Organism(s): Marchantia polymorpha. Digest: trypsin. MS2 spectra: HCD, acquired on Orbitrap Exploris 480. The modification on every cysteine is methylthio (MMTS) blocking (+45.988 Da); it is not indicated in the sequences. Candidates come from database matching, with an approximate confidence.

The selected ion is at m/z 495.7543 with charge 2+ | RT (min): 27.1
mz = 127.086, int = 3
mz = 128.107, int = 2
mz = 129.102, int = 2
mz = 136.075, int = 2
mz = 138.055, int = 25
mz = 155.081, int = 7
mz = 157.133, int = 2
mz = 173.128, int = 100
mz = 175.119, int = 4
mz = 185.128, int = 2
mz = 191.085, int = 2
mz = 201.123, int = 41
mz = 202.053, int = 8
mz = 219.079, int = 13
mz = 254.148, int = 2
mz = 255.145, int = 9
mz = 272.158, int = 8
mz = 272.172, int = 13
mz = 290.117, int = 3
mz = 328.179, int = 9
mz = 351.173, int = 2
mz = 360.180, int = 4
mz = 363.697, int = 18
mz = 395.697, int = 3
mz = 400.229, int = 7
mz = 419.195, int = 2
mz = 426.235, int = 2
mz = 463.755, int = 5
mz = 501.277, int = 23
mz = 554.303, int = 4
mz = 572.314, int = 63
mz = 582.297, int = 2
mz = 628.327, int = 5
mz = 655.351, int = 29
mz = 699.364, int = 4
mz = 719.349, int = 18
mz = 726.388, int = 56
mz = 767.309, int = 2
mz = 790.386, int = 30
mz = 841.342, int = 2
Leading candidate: SLAM[Oxidation]ATQPR
ID confidence: high, 99%
PTMs: oxidation on M4
Calculated mass: 989.4964 Da
Precursor error: -2.4 ppm
Intensity explained: 85%
Cleavages seen: 7 of 8
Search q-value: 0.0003
Source protein: Ig-like domain-containing protein (MARPO_0023s0068, A0A2R6XCJ3)
Measured neutral mass: 989.494 Da
Stretches of unproven order: S1-L2
Annotation: internal LA-CO at 157.133, a2 at 173.128, y1 at 175.119, internal LA at 185.128, internal AM[Oxidation]-CO at 191.085, b2 at 201.123, internal AM[Oxidation] at 219.079, b3-H2O at 254.148, y2-NH3 at 255.145, b3 at 272.158, y2 at 272.172, internal AM[Oxidation]A at 290.117, y6-CH4SO 2+ at 328.179, y6-H2O 2+ at 351.173, y6 2+ at 360.180, y7-CH4SO 2+ at 363.697, y7 2+ at 395.697, y3 at 400.229, b4 at 419.195, b5-CH4SO at 426.235, precursor-CH4SO 2+ at 463.755, y4 at 501.277, y5-H2O at 554.303, y5 at 572.314, y6-CH4SO at 655.351, y7-CH4SO at 726.388, y7 at 790.386